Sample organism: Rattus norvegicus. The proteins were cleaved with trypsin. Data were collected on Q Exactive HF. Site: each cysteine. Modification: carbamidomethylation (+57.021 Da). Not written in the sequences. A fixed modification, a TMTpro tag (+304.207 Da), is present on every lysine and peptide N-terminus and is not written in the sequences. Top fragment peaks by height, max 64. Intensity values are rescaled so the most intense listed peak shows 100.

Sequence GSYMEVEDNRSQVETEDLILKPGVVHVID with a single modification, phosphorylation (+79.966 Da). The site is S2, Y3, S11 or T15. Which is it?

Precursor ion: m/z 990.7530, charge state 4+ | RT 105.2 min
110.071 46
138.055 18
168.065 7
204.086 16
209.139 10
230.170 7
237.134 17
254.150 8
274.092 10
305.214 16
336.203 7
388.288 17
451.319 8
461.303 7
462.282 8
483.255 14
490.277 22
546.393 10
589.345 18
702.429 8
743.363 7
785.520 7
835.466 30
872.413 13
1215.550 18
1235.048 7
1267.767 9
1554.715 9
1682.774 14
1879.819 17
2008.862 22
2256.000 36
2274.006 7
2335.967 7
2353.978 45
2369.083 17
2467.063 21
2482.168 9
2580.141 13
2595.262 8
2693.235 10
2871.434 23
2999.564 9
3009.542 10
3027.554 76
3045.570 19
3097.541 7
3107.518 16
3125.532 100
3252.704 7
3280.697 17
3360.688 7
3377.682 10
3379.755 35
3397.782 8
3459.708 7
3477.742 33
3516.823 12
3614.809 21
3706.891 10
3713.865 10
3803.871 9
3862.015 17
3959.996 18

Position of the modification: S11. Written out: GSYMEVEDNRS(+79.97)QVETEDLILKPGVVHVID. S11, not T15, is consistent with b13 at 1879.819 and b14 at 2008.862. b5 at 872.413 and b8 at 1215.550 will fit S11 but will not fit Y3. A modification at S11 accounts for b5 at 872.413 and b8 at 1215.550, whereas one at S2 does not.

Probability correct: 98%
Peaks accounted for: immonium H (110.07), VH-CO internal (209.14), VH internal (237.13), PGV internal (254.15), tag ion (305.21), VVH internal (336.20), y4 (483.26), PGVVH internal (490.28), LK internal (546.39), PGVVHV internal (589.35), y8 (835.47), b5 (872.41), b8 (1215.55), y9 (1267.77), b11-H3PO4 (1554.72), b12-H3PO4 (1682.77), b13 (1879.82), b14 (2008.86), b17-H3PO4 (2256.00), b17-H2O (2335.97), b17 (2353.98), b18-H3PO4 (2369.08), b18 (2467.06), b19-H3PO4 (2482.17), b19 (2580.14), b20-H3PO4 (2595.26), b20 (2693.24), b21-H3PO4 (3027.55), a21 (3097.54), b21-H2O (3107.52), b21 (3125.53), b24-H3PO4 (3280.70), b24-H2O (3360.69), b25-H3PO4 (3379.76), b25-H2O (3459.71), b25 (3477.74), b26-H3PO4 (3516.82), b26 (3614.81), b27 (3713.87), parent (3960.00)